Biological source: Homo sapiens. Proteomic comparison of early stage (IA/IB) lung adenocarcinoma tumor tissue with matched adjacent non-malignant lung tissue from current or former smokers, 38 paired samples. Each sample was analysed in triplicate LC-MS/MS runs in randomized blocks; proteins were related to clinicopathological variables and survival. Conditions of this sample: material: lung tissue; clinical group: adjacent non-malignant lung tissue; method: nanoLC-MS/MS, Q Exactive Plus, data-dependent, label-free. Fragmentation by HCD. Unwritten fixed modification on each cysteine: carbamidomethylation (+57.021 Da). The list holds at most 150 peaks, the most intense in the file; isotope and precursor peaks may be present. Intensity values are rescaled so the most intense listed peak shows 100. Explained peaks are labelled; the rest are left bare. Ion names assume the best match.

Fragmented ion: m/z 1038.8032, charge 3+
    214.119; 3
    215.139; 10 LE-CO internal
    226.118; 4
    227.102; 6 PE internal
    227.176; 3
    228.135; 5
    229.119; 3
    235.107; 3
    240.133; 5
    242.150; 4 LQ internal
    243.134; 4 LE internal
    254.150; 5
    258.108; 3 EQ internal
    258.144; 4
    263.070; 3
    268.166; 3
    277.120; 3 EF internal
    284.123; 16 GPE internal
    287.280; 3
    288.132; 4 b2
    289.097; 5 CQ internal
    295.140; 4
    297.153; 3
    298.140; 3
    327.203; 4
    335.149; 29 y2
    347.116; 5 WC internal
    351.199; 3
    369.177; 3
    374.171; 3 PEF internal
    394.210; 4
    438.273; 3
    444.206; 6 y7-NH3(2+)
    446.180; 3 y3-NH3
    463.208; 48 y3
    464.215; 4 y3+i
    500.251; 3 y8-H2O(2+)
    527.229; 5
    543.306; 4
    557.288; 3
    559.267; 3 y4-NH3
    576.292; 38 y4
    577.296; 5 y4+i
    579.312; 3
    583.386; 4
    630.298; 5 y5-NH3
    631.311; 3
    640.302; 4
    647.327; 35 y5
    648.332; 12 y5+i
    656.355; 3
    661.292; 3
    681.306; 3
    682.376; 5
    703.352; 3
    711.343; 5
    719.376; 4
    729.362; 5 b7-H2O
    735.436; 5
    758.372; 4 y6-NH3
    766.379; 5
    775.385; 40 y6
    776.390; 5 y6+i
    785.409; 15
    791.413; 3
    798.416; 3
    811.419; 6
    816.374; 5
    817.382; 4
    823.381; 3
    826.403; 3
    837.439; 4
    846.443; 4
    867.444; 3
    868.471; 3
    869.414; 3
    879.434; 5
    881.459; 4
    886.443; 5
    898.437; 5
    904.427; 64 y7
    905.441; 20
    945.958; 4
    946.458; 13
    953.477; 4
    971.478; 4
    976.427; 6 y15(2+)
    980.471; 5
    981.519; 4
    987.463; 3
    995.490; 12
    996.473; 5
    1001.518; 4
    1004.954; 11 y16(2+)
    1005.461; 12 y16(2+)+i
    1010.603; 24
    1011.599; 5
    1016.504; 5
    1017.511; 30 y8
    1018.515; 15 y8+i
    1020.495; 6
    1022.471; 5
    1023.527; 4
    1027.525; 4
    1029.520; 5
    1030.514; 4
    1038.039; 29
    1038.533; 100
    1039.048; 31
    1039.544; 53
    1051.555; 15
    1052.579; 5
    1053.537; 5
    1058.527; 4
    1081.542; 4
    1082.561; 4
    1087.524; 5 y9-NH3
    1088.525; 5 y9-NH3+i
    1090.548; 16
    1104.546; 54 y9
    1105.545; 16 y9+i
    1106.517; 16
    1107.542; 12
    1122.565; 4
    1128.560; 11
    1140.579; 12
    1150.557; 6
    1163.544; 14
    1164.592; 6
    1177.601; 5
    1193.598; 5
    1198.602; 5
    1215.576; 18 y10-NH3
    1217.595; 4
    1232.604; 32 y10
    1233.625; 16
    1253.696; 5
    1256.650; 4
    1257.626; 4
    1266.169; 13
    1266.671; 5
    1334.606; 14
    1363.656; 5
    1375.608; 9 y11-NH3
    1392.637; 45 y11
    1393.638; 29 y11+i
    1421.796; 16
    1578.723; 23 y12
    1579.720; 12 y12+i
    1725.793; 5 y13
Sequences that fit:
1. WTTSSLACAQGPEFWCQSLEQALQCR [99%]
Modifications: only the fixed ones; Monoisotopic mass: 3113.3794 Da; From protein: Pulmonary surfactant-associated protein B (SFTPB, P07988); Protein positions: 25-50; Organism: Homo sapiens; Precursor neutral mass: 3113.388 Da; Residues the ladder does not order: W1-T2, T3-Q10, P12-E13, C25-R26